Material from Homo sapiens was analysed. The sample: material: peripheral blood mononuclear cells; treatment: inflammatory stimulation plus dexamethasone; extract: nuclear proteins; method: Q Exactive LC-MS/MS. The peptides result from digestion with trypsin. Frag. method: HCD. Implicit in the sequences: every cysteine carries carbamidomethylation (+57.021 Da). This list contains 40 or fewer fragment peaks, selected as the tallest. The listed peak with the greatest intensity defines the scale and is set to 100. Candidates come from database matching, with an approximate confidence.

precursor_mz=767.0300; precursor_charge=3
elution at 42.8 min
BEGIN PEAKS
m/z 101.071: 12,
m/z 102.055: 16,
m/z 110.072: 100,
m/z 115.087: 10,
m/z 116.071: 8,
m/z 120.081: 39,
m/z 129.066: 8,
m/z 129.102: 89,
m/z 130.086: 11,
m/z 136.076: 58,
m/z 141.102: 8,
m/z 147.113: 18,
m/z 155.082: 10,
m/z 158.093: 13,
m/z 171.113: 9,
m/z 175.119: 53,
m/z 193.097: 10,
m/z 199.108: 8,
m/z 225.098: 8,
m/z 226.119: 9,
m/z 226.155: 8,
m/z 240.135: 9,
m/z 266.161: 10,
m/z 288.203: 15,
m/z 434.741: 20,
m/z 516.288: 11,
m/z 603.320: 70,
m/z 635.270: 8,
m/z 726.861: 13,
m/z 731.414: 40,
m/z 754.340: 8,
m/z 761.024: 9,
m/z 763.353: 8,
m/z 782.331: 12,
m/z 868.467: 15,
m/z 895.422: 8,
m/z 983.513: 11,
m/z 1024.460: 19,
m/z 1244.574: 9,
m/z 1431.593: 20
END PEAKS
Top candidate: NRGFCFLEYEDHKSAAQAR
Match probability: 99%
Modified residues: only the fixed ones
Monoisotopic mass: 2298.0600 Da
Precursor mass error: +3.6 ppm
Intensity explained: 67%
Cleavages seen: 10 of 18
Source protein: Heterogeneous nuclear ribonucleoprotein R (HNRNPR, O43390)
Location: 288-306
Species: Homo sapiens
Measured neutral mass: 2298.068 Da
Residues the ladder does not order: N1-C5, Y9-E10, A15-A18
Fragment matches: 175.119 is y1, 516.288 is y5, 603.320 is y6, 731.414 is y7, 868.467 is y8, 434.741 is y8++, 983.513 is y9, 635.270 is b5, 782.331 is b6, 895.422 is b7, 1024.460 is b8, 1431.593 is b11, 158.093 is y1-NH3, 754.340 is a6, 761.024 is parent-H2O+++, 266.161 is HK internal, 101.071 is imm. Q, 102.055 is imm. E, 110.072 is imm. H, 120.081 is imm. F, 136.076 is imm. Y